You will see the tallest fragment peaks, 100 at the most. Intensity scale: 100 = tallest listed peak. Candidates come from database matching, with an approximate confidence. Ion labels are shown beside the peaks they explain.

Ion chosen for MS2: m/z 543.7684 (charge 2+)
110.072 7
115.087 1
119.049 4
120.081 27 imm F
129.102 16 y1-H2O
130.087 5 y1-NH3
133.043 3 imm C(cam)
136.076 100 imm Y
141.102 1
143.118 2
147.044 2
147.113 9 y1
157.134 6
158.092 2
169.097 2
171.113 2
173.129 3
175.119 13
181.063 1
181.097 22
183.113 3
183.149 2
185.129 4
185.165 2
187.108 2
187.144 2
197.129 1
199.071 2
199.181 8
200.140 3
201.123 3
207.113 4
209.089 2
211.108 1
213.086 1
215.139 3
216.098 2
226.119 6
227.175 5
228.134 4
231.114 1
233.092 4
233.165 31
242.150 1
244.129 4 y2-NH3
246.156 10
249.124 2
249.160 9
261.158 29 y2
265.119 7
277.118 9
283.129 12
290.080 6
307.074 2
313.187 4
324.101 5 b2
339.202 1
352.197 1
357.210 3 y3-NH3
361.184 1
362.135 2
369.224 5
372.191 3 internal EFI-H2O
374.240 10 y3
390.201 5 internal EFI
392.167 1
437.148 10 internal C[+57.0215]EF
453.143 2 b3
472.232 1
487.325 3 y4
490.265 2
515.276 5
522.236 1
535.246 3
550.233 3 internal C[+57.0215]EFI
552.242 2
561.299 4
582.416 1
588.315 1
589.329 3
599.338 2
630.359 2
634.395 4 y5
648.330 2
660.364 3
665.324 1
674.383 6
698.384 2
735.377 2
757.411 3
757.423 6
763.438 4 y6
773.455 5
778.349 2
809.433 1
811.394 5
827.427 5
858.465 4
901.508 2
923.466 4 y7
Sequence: YC[+57.0215]EFILNK, 99%
Modifications: carbamidomethylation on C2
Calculated mass: 1085.5216 Da
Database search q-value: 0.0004
Residues whose order the peaks leave open: none

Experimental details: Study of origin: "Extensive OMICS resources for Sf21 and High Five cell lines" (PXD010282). Organisms in this study: Spodoptera frugiperda and Trichoplusia ni. Recorded for this sample: strain: Sf21; material: cells; extract: tryptic peptides, high pH reversed-phase prefractionated; method: MaxQuant Andromeda peak list, HCD FTMS. The proteins had been digested by trypsin. Charge deconvolution was applied to those fragments whose charge was readable.